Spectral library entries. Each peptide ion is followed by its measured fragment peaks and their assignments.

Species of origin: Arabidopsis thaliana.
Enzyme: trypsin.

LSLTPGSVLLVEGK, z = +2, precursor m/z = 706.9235
142.122; 0.019
147.113; 0.023 (y(1))
155.081; 0.023 (int(PG))
173.126; 0.081 (a(2))
183.113; 0.030 (b(2)-H2O)
185.128; 0.016
187.144; 0.057 (int(LT-CO))
197.128; 0.025 (int(LT-H2O))
201.123; 0.148 (b(2))
204.136; 0.062 (y(2))
215.139; 0.128 (int(LT))
224.103; 0.021 (int(PGS-H2O))
227.175; 0.015 (int(LL))
242.113; 0.032 (int(PGS))
243.133; 0.051
270.144; 0.029
283.144; 0.020
284.161; 0.076
296.196; 0.183 (b(3)-H2O)
302.168; 0.089
311.140; 0.016
314.209; 0.025 (b(3))
315.165; 0.051 (y(3)-H2O)
323.172; 0.028
333.176; 0.056 (y(3))
341.180; 0.048 (int(PGSV))
369.248; 0.025
370.232; 0.016
387.258; 0.020 (a(4))
397.243; 0.073 (b(4)-H2O)
415.254; 0.109 (b(4))
426.269; 0.025
432.245; 0.057 (y(4))
436.256; 0.017
454.264; 0.092 (int(PGSVL))
499.797; 0.200 (y(10)^2)
539.353; 0.021
545.329; 0.065 (y(5))
549.339; 0.035
550.324; 0.056 (y(11)^2)
567.348; 0.114 (int(PGSVLL))
572.305; 0.042
641.377; 0.017
658.412; 0.087 (y(6))
666.417; 0.077
698.411; 0.018 (precursor-NH3^2)
757.485; 0.036 (y(7))
790.425; 0.022
795.461; 0.060
844.516; 0.048 (y(8))
871.434; 0.027
901.533; 0.136 (y(9))
909.461; 0.054
937.489; 0.022
980.578; 0.030 (y(10)-H2O)
998.585; 1.000 (y(10))
1052.517; 0.022
1056.571; 0.044
1099.634; 0.173 (y(11))
1169.616; 0.016
1188.598; 0.039
1212.713; 0.028 (y(12))
1236.645; 0.019
1299.743; 0.033 (y(13))
Conf.: 0.99

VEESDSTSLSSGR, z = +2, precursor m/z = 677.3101
171.076; 0.029 (int(ST-H2O))
175.070; 0.011 (int(SS))
175.118; 0.045 (y(1))
183.112; 0.042
189.087; 0.014 (int(ST))
199.071; 0.030 (int(ES-H2O))
201.123; 0.540 (a(2))
203.065; 0.020 (int(SD))
217.080; 0.014 (int(ES))
229.118; 0.522 (b(2))
231.097; 0.032 (int(EE-CO))
232.139; 0.044 (y(2))
241.080; 0.056 (int(EE-H2O))
258.108; 0.012
259.091; 0.079 (int(EE))
272.087; 0.010 (int(SDS-H2O))
290.096; 0.013 (int(SDS))
296.088; 0.012
302.144; 0.011 (y(3)-NH3)
314.099; 0.016 (int(ESD-H2O))
319.171; 0.107 (y(3))
328.113; 0.040 (int(EES-H2O))
332.107; 0.014 (int(ESD))
346.123; 0.013 (int(EES))
358.160; 0.077 (b(3))
373.135; 0.017
406.201; 0.347 (y(4))
425.126; 0.016
432.189; 0.013
443.140; 0.032
445.193; 0.013 (b(4))
461.149; 0.012 (int(EESD))
466.156; 0.016
484.168; 0.017
502.178; 0.017
519.287; 0.166 (y(5))
530.169; 0.011
536.239; 0.019
542.206; 0.014 (b(5)-H2O)
553.191; 0.011
560.216; 0.016 (b(5))
576.306; 0.017
583.240; 0.015
588.307; 0.012 (y(6)-H2O)
606.317; 0.397 (y(6))
609.221; 0.010
689.350; 0.011 (y(7)-H2O)
707.364; 0.276 (y(7))
758.375; 0.019
794.397; 0.605 (y(8))
891.419; 0.017 (y(9)-H2O)
909.424; 0.381 (y(9))
978.449; 0.049 (y(10)-H2O)
996.456; 0.823 (y(10))
1025.445; 0.014
1090.478; 0.014
1107.486; 0.149 (y(11)-H2O)
1125.498; 1.000 (y(11))
1236.537; 0.068 (y(12)-H2O)
1254.536; 0.178 (y(12))
Conf.: 0.99

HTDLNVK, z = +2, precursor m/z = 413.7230
147.113; 0.915 (y(1))
155.081; 0.047
158.092; 0.076
166.097; 0.191
173.113; 0.111
175.119; 0.495
181.108; 0.192
185.164; 0.045
186.123; 0.097
187.145; 0.051
195.088; 0.067
197.129; 0.099
200.140; 0.082
201.086; 0.065
201.123; 0.117
209.105; 0.375
211.120; 0.084 (a(2))
217.082; 0.048
221.102; 0.237 (b(2)-H2O)
226.118; 0.049
228.134; 0.076
239.115; 0.288 (b(2))
246.178; 0.325 (y(2))
249.098; 0.308
251.151; 0.065
258.145; 0.183
263.501; 0.046
267.110; 0.112
272.172; 0.178
276.156; 0.118
288.125; 0.056
292.104; 0.065
298.176; 0.074
320.136; 0.116
326.173; 0.088
330.138; 0.151
336.131; 0.109 (b(3)-H2O)
338.145; 0.102
343.163; 0.086 (int(DLN))
354.141; 0.293 (b(3))
357.223; 0.109
360.225; 0.063 (y(3))
385.217; 0.059
391.212; 0.326
404.717; 0.107 (precursor-H2O^2)
405.222; 0.258
423.187; 0.184
444.211; 0.250 (int(TDLN))
464.206; 0.074
467.180; 0.656
473.306; 0.082 (y(4))
543.284; 0.068
552.276; 0.358
559.318; 0.076
563.256; 0.148 (b(5)-H2O)
564.245; 0.047 (b(5)-NH3)
580.270; 0.651
581.269; 1.000 (b(5))
588.335; 0.112 (y(5))
634.330; 0.103
662.330; 0.084 (b(6)-H2O)
680.338; 0.081 (b(6))
689.383; 0.465 (y(6))
699.366; 0.073
Conf.: 0.99